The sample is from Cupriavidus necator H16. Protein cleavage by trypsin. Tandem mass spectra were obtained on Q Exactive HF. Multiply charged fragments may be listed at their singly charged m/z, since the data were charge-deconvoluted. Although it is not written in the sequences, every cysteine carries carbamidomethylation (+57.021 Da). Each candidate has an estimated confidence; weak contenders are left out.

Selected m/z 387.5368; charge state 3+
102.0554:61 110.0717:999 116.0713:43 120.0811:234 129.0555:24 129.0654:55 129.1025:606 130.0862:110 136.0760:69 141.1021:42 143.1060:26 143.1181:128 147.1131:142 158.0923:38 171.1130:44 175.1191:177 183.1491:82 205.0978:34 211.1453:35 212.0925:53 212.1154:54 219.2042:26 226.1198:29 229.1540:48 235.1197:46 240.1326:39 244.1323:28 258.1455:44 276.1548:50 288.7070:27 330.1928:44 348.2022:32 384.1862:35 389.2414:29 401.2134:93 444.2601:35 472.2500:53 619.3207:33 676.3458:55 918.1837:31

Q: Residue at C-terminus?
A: Arginine, symbol R.

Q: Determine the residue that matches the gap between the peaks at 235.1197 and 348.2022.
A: The gap is 113.0825, which matches leucine or isoleucine (L/I), residue mass 113.0841.

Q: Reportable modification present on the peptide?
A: The answer is no.

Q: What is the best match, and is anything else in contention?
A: HPLHGFAPER
Reliability: 99%

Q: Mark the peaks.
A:
| m/z | ion |
|---|---|
| 110.0717 | immonium H |
| 120.0811 | immonium F |
| 175.1191 | y1 |
| 401.2134 | y3 |
| 183.1491 | internal PL-CO |
| 102.0554 | immonium E |
| 676.3458 | y6 |
| 472.2500 | y4 |
| 235.1197 | b2 |
| 330.1928 | b3-H2O |
| 158.0923 | y1-NH3 |
| 384.1862 | y3-NH3 |
| 211.1453 | internal PL |
| 205.0978 | internal GF |
| 619.3207 | y5 |
| 348.2022 | b3 |

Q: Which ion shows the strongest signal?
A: The signal at m/z 110.0717 corresponds to immonium H, namely the immonium ion of histidine.

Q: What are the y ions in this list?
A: y1, y3, y4, y5 and y6.